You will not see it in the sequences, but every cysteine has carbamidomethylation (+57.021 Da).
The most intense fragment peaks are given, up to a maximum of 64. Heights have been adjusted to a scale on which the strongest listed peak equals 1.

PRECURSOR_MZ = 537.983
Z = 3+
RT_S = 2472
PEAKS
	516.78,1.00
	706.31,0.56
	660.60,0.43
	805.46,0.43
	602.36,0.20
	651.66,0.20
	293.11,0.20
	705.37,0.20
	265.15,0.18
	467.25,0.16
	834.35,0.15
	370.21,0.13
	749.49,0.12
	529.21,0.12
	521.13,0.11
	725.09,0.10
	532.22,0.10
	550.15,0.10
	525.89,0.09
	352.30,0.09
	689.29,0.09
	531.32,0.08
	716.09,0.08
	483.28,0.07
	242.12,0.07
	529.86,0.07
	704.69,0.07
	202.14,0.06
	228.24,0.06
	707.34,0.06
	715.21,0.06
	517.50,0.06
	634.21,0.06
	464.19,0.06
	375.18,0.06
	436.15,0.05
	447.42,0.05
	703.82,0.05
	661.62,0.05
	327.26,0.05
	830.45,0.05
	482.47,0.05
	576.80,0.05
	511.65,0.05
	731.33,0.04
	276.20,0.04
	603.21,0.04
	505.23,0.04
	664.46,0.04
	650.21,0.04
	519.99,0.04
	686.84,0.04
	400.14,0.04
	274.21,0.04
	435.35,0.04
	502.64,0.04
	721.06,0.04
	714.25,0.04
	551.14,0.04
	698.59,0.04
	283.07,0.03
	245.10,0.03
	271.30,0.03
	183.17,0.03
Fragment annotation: y5 at 602.36 | y9^2 at 531.32 | y11^2 +EE at 660.60 | y12^2 +E at 725.09 | b2 +YE at 293.11 | y11-H2O^2 at 651.66 | a2 at 265.15 | parent-H2O^3 at 532.22 | y5 M+1 at 603.21
Proposed sequence: YEEEIK(+6.02)VLSDK(+6.02)LK(+6.02) - 99%
Chemical formula: C54[13C]18H120N16O24
Calculated monoisotopic mass: 1610.9265 Da
Bond coverage: 4 of 12
Organism: Mus musculus
Order taken from the database: I5-L8, S9-K13

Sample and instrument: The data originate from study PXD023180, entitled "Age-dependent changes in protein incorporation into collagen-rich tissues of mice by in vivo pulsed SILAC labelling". organism=Mus musculus. Proteolysis: trypsin. The peptide ions were fragmented by CID. The fragment scans are low resolution (about ±0.5 m/z).